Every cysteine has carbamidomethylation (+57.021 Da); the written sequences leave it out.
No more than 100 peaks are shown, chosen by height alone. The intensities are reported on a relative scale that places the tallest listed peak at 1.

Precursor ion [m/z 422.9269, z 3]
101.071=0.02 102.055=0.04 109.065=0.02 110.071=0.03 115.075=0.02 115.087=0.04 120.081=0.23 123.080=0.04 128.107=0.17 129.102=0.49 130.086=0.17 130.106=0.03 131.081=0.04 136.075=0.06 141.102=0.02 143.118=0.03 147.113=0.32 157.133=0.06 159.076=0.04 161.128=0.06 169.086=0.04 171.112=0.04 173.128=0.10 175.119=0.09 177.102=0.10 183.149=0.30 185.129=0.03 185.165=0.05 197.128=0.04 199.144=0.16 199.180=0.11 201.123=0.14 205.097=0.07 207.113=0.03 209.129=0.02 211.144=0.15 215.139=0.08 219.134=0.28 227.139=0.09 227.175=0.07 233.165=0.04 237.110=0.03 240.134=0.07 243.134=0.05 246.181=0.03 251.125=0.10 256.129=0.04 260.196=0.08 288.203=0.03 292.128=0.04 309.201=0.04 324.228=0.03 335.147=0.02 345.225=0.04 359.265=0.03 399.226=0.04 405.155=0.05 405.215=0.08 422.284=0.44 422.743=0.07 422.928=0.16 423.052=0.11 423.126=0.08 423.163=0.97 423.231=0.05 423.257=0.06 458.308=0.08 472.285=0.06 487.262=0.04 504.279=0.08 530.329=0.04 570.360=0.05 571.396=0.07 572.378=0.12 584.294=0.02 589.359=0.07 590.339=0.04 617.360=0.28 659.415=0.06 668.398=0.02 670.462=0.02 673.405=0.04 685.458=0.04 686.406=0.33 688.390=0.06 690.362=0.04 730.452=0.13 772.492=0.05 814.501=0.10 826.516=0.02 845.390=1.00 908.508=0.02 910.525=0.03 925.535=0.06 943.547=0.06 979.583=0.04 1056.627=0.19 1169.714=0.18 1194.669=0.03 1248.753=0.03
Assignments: 129.10 (y1-H2O), 686.41 (y6), 147.11 (y1), 183.15 (a2), 1056.63 (y9), 1169.71 (y10), 130.09 (y1-NH3), 422.93 (prec 3+), 211.14 (b2), 814.50 (y7), 260.20 (y2), 589.36 (y5), 943.55 (y8), 925.54 (y8-H2O), 102.06 (immonium E), 359.27 (y3), 324.23 (b3), 130.11 (y1-H2O iso1), 668.40 (y6-H2O), 908.51 (b8)
Match: PLLEKPTEVLK
Assignment confidence: 99%
Modified residues: none
Elemental formula: C59H103N13O17
Precursor error: -0.5 ppm
Intensity explained: 28%
Bonds covered: 9 of 10
Observed mass: 1265.759 Da
Order not fixed by the main ion series: T7-E8

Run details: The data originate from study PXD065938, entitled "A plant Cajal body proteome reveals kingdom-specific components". The sample derives from Nicotiana benthamiana. Protein cleavage by trypsin. These are deconvoluted peaks, so an ion of higher charge, the precursor included, can appear at its 1+ m/z.